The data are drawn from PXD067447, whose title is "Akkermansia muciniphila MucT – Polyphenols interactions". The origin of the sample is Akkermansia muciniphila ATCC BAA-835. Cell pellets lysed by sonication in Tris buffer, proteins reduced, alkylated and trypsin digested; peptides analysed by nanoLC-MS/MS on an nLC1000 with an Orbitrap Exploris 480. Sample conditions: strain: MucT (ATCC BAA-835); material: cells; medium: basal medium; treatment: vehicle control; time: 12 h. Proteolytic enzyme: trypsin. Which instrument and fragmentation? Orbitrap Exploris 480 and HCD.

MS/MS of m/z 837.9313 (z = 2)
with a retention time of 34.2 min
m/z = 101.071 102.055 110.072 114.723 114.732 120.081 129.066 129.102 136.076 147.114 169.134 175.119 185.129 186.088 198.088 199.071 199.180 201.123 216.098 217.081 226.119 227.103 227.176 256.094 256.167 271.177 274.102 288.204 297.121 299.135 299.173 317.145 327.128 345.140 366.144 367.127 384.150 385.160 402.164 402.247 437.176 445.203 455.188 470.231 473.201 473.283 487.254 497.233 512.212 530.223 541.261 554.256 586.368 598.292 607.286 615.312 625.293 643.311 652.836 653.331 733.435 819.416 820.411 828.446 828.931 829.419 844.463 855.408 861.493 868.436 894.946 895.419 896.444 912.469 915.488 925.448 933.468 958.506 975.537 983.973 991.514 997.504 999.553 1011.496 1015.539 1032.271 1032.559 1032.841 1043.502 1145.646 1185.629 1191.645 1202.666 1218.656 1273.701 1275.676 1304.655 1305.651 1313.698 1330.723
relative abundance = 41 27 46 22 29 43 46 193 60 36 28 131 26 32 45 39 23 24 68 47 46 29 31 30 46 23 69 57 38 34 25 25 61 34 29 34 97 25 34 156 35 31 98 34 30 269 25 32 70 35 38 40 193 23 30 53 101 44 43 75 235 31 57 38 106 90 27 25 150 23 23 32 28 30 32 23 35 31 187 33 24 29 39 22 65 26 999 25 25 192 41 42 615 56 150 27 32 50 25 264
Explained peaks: a2 101.071, Imm-E 102.055, Imm-F 120.081, b2 129.066, y1 175.119, internal-LA 185.129, internal-AN 186.088, b3-H2O 198.088, internal-SE-H2O 199.071, b3 216.098, internal-SE 217.081, internal-SEG-H2O 256.094, y2-NH3 271.177, internal-SEG 274.102, y2 288.204, internal-LAN 299.173, a4 317.145, b4-H2O 327.128, b4 345.140, b5-H2O 384.150, b5 402.164, y3 402.247, a6 445.203, b6-H2O 455.188, b6 473.201, y4 473.283, b7-H2O 512.212, b7 530.223, y5 586.368, a8 615.312, b8-H2O 625.293, b8 643.311, y6 733.435, precursor-H2O(2+) 828.931, precursor-NH3(2+) 829.419, y7-NH3 844.463, y7 861.493, y8-NH3 958.506, y8 975.537, y9-NH3 1015.539, y9 1032.559, y10 1145.646, y11-NH3 1185.629, y11 1202.666, y12 1273.701, y13-NH3 1313.698, y13 1330.723
Leading candidate: GASEGAGLGNQFLANIR [99%]
PTMs: none
Error: -0.3 ppm
Backbone bonds with an ion: 15 of 16
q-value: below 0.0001
From protein: Ribosome-binding ATPase YchF (ychF, B2UNH1)
Residues: 79-95
Observed mass: 1673.848 Da
Residues the ladder does not order: G1-A2